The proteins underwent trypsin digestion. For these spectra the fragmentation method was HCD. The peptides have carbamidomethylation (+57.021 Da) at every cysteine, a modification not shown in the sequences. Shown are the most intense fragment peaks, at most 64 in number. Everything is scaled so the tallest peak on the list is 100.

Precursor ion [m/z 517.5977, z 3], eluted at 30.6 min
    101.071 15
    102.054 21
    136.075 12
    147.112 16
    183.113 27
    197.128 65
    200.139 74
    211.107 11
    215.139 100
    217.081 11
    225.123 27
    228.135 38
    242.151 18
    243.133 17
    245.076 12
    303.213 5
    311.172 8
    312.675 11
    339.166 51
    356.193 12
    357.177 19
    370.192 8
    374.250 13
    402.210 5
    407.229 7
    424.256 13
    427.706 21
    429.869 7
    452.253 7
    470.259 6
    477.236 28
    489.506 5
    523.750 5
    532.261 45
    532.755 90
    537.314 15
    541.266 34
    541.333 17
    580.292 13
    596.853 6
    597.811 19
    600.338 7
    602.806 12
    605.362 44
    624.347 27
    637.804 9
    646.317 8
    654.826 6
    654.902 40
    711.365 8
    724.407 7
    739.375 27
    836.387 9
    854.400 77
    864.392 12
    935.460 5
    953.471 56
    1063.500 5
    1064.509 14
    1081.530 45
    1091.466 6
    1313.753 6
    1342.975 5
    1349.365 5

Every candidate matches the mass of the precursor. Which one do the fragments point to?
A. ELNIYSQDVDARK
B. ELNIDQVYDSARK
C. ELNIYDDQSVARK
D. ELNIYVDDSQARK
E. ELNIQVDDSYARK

Candidate E, ELNIQVDDSYARK. b and y ions that find a matching peak: 11 for A, 13 for B, 11 for C, 11 for D and 20 for E.

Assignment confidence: 99%
Labelled peaks:
- 101.071: immonium Q
- 102.054: a1
- 136.075: immonium Y
- 147.112: y1
- 200.139: int(LN-CO)
- 215.139: a2
- 225.123: b2-H2O
- 228.135: int(LN)
- 242.151: int(IQ)
- 243.133: b2
- 303.213: y2
- 312.675: y5++
- 339.166: b3-H2O
- 356.193: int(NIQ)
- 357.177: b3
- 370.192: y6++
- 374.250: y3
- 427.706: y7++
- 452.253: b4-H2O
- 470.259: b4
- 477.236: y8++
- 532.261: y9-H2O++
- 532.755: y9-NH3++
- 537.314: y4
- 541.266: y9++
- 597.811: y10++
- 624.347: y5
- 646.317: y11-NH3++
- 654.826: y11++
- 711.365: y12++
- 739.375: y6
- 836.387: y7-H2O
- 854.400: y7
- 935.460: y8-H2O
- 953.471: y8
- 1063.500: y9-H2O
- 1064.509: y9-NH3
- 1081.530: y9